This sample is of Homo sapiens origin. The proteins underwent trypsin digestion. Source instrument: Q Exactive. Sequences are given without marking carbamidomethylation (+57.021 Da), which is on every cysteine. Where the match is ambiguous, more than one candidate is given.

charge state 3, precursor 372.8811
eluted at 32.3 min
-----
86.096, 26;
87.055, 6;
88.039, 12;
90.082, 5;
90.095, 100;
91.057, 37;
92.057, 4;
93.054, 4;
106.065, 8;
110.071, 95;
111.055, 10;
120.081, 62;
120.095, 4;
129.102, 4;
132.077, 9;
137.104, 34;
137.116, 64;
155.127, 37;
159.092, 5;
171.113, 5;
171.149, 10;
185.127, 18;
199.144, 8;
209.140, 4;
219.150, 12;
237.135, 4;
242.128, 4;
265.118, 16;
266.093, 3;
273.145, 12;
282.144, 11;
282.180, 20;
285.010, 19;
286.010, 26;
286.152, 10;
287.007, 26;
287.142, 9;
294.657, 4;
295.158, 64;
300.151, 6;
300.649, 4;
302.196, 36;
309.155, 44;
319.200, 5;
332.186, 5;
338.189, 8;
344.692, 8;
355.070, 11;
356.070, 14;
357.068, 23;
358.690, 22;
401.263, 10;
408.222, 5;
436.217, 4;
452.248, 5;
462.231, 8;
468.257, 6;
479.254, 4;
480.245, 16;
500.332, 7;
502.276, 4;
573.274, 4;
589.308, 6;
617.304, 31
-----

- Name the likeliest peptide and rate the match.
  DR(+10.01)PTHVVFK(+8.01) 0.99

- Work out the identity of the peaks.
    155.127 y1
  302.196 y2
  401.263 y3
  500.332 y4
  319.200 y5²⁺
  282.144 b2
  480.245 b4
  617.304 b5
  309.155 b5²⁺
  358.690 b6²⁺
  408.222 b7²⁺
  137.116 y1-H2O
  265.118 b2-NH3
  462.231 b4-H2O
  300.151 b5-H2O²⁺
  88.039 a1
  452.248 a4
  589.308 a5
  502.276 int R(+10.01)PTH
  110.071 immonium H
  120.081 immonium F